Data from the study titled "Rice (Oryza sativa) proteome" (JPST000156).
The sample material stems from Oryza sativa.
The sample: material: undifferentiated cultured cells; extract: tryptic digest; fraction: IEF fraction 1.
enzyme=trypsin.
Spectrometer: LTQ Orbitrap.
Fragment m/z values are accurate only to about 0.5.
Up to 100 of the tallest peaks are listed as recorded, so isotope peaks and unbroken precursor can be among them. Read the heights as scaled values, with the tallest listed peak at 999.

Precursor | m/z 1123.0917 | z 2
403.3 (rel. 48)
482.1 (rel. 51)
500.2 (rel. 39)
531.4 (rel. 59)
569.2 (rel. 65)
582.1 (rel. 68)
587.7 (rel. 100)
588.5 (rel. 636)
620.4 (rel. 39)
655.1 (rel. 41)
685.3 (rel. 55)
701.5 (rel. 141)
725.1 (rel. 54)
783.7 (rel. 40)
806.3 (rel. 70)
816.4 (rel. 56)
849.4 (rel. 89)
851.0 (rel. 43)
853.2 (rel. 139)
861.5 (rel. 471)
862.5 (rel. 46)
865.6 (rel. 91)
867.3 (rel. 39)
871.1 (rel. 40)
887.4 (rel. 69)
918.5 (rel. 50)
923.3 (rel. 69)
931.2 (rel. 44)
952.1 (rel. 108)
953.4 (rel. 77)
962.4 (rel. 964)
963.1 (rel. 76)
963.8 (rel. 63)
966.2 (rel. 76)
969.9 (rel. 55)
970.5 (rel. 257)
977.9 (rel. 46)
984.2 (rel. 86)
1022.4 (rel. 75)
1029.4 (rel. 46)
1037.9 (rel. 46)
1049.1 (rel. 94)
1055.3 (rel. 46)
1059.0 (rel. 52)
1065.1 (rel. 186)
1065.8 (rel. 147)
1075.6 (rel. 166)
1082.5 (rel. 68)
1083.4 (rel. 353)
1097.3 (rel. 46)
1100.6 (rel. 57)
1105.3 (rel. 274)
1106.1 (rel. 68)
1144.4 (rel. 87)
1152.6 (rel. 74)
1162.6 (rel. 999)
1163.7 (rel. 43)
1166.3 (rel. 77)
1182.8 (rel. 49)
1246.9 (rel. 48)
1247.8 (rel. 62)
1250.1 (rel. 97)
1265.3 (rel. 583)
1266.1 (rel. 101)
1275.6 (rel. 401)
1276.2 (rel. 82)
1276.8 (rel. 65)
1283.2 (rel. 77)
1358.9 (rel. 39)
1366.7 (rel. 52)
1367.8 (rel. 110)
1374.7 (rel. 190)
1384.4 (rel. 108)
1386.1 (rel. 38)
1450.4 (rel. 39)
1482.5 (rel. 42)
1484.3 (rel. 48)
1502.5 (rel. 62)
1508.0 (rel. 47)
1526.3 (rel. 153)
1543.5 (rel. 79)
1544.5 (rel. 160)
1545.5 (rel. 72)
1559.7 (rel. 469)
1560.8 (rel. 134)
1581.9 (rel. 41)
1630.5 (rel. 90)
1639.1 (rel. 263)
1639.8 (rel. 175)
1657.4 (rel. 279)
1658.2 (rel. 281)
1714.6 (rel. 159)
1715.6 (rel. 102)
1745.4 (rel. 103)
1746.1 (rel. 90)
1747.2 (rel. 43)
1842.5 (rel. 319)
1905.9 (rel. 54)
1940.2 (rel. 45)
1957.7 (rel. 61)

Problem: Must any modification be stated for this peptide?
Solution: Yes, it is modified: carbamidomethylation on C15.

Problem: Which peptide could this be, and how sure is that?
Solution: VSDVVSVGQVLSLTC(cam)IGQDLR [99%]

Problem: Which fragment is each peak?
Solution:
| m/z | ion |
|---|---|
| 403.3 | y3 |
| 500.2 | b5 |
| 531.4 | y4 |
| 569.2 | b6-H2O |
| 588.5 | y5 |
| 701.5 | y6 |
| 861.5 | y7 |
| 862.5 | y7 isotope |
| 953.4 | b10-NH3 |
| 962.4 | y8 |
| 970.5 | b10 |
| 1065.8 | b11-H2O |
| 1075.6 | y9 |
| 1083.4 | b11 |
| 1144.4 | y10-H2O |
| 1152.6 | b12-H2O |
| 1162.6 | y10 |
| 1163.7 | y10 isotope |
| 1275.6 | y11 |
| 1366.7 | b14-H2O |
| 1367.8 | b14-NH3 |
| 1374.7 | y12 |
| 1559.7 | y14 |
| 1560.8 | y14 isotope |
| 1639.8 | b16-H2O |

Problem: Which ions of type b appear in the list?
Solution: b5, b10 and b11.

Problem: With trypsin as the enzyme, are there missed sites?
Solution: None were missed.